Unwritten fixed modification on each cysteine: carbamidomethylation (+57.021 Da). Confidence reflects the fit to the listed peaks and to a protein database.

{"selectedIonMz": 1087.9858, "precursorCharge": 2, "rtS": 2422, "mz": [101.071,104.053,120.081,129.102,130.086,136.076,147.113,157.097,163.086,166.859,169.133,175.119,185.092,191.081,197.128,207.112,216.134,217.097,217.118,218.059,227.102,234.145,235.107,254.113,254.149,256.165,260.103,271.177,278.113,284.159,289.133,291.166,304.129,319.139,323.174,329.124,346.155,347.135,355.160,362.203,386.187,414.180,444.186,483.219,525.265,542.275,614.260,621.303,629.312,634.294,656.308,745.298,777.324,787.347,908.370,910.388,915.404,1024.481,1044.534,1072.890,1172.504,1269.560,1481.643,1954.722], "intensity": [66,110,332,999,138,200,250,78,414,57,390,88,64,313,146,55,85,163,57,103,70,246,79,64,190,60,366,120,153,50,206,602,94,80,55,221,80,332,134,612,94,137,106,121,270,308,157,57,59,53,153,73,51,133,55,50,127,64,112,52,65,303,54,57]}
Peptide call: (+43.01)-FSSPVGCKPEQQMMYAGSK
Chance of being right: 99%
PTMs: carbamylation on the N-terminus
Elemental formula: C92H143N25O30S3
Calculated monoisotopic mass: 2173.9595 Da
Share of listed intensity explained: 84%
Backbone bonds with an ion: 12 of 18
Neutral mass: 2173.957 Da
Fragment annotation:
147.11,y1
234.15,y2
291.17,y3
362.20,y4
525.27,y5
656.31,y6
787.35,y7
915.40,y8
1172.50,y10
1269.56,y11
191.08,b1
278.11,b2
129.10,y1-H2O
130.09,y1-NH3
216.13,y2-H2O
217.12,y2-NH3
260.10,b2-H2O
347.14,b3-H2O
444.19,b4-H2O
163.09,a1
157.10,int. VG
169.13,int. PV-CO
185.09,int. SP
197.13,int. PV
207.11,int. YA-CO
218.06,int. GC
227.10,int. PE
235.11,int. YA
254.15,int. PVG
284.16,int. SPV
289.13,int. CK
346.16,int. GCK
355.16,int. PEQ
386.19,int. CKP
414.18,int. PVGC
483.22,int. PEQQ
542.28,int. PVGCK
614.26,int. PEQQM
745.30,int. PEQQMM
101.07,imm Q
104.05,imm M
120.08,imm F
136.08,imm Y

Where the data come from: The sample originates from Homo sapiens. Recorded for this sample: clinical group: histologically normal; time: adult; material: monocytes; extract: basic reversed-phase peptide fractionation; method: basic reversed-phase fractionation, LTQ Orbitrap Velos; fraction: 09. The data were collected using HCD fragmentation.